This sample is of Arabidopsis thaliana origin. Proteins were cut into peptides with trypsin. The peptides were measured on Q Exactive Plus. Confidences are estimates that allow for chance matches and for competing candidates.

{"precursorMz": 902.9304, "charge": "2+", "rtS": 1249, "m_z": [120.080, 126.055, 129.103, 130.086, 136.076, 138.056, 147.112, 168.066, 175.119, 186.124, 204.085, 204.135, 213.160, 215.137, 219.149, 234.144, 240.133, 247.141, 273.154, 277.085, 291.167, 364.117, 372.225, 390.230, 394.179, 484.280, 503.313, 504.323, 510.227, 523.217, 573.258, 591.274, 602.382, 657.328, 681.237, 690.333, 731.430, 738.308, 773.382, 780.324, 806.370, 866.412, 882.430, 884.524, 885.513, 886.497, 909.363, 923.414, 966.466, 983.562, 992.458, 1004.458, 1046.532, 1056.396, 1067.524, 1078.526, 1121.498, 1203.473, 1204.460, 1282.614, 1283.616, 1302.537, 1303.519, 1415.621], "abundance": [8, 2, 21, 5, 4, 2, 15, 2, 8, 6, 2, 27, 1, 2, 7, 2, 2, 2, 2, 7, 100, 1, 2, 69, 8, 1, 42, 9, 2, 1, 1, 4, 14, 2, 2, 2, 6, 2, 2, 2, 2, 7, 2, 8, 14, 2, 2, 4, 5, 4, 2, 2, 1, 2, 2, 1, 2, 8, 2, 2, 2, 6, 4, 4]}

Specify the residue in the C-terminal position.
K = lysine.

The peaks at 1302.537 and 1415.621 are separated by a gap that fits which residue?
The separation is 113.084, consistent with leucine or isoleucine (L/I) at residue mass 113.084.

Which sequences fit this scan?
FVM(+15.99)ESGAKGC(+47.98)EVIVSGK - 90%

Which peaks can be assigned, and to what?
291.17 = y3+; 390.23 = y4+; 503.31 = y5+; 204.14 = y2+; 129.10 = y1-H2O+; 147.11 = y1+; 602.38 = y6+; 120.08 = imm(F); 1203.47 = b11+; 394.18 = b3+; 219.15 = a2+; 866.41 = b8+; 277.09 = int M(+15.99)E; 186.12 = y2-H2O+; 1302.54 = b12+; 731.43 = y7+; 130.09 = y1-NH3+; 1415.62 = b13+; 923.41 = b9+; 1056.40 = b10-H2O+; 738.31 = b7+; 273.15 = y3-H2O+; 372.23 = y4-H2O+; 247.14 = b2+; 1283.62 = y13+ isotope; 1067.52 = y10+; 882.43 = y8+; 1282.61 = y13+; 523.22 = b4+; 213.16 = int VI; 364.12 = int M(+15.99)ES

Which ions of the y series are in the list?
y1, y2, y3, y4, y5, y6, y7, y8, y10 and y13.